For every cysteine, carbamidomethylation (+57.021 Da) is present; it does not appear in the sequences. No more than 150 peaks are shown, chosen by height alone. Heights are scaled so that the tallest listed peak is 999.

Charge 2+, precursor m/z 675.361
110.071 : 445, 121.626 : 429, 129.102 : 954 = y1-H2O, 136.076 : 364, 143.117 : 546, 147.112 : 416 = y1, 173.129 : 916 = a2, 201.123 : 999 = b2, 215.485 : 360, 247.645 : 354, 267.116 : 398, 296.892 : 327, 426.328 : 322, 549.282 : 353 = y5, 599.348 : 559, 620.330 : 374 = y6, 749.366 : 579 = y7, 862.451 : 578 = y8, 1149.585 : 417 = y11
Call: VTSSLLEASSVEK [0.99]
Modifications: none
Intensity explained: 58%
Source protein: Proteasome subunit alpha type (ASPBRDRAFT_38869, A0A1L9UXY0)
Species: Aspergillus brasiliensis
Order not shown by the fragments: V1-T2, S3-L5, S9-E12

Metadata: The material is from Aspergillus brasiliensis CBS 101740. Conditions of this sample: strain: CBS 101740; material: conidia; treatment: untreated control; dose: 0 J/cm2. Cleavage enzyme: trypsin. Instrument used: Q Exactive HF.